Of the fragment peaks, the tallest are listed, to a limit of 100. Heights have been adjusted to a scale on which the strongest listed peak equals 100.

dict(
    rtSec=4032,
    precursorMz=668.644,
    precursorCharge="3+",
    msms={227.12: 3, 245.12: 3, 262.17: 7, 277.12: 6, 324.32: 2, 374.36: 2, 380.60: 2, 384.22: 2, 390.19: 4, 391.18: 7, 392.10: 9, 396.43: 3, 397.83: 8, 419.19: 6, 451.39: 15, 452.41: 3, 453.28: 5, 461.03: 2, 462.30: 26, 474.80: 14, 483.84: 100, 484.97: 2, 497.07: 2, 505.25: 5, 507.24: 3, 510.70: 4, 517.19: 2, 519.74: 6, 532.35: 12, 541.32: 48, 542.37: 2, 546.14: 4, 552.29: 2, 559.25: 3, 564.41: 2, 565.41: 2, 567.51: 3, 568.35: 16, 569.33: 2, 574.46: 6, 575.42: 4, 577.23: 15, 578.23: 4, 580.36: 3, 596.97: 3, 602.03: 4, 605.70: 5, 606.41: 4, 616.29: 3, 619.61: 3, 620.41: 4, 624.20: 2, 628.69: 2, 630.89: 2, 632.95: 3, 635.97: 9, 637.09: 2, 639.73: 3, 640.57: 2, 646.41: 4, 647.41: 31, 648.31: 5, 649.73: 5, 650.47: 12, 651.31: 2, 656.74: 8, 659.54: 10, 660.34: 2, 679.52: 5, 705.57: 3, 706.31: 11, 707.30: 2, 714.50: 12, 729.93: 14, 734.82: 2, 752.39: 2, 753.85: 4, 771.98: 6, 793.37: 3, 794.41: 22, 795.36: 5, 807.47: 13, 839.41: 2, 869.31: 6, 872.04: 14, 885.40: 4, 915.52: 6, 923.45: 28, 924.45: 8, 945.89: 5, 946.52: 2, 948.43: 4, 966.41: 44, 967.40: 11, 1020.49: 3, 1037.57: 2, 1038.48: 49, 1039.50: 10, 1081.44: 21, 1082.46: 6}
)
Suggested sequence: (tmtpro)-NLDFEDPYEDAESR (99%)
Modifications: a TMTpro tag on the N-terminus
Theoretical neutral mass: 2002.9081 Da
Cleavages seen: 12 of 13
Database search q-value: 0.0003
Species: Homo sapiens
Observed mass: 2002.910 Da
Residues whose order the peaks leave open: S13-R14
Peak assignments: {"y8 2+": 483.84, "b6": 1038.48, "y9 2+": 541.32, "y8": 966.41, "b3": 647.41, "b5": 923.45, "y4": 462.30, "b4": 794.41, "y9": 1081.44, "b7 2+": 568.35, "y5": 577.23, "y8-H2O 2+": 474.80, "b12 2+": 872.04, "b11 2+": 807.47, "b9 2+": 714.50, "b2": 532.35, "y8 13C": 967.40, "y6": 706.31, "b6 13C": 1039.50, "b4 2+": 397.83, "b5 13C": 924.45, "y2": 262.17, "y7": 869.31, "b1": 419.19, "y9 13C": 1082.46, "y10 2+": 605.70, "b4 13C": 795.36, "b3 13C": 648.31, "y5 13C": 578.23, "y2-NH3": 245.12, "b6-H2O": 1020.49, "y13 2+": 793.37, "y6 13C": 707.30}

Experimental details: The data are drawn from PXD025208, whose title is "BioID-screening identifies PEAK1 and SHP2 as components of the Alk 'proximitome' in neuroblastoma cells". The origin of the sample is Homo sapiens. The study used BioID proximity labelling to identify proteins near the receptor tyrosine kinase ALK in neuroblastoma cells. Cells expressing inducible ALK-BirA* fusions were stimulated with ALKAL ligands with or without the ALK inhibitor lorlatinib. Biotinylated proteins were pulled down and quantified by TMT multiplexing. Experimental condition: strain: neuroblastoma cell line expressing inducible ALK-BirA*; material: cells; extract: streptavidin pull-down of biotinylated proteins. The protease used was trypsin. Instrument: Orbitrap Fusion Lumos, CID. Fragment tolerance: 0.5 m/z.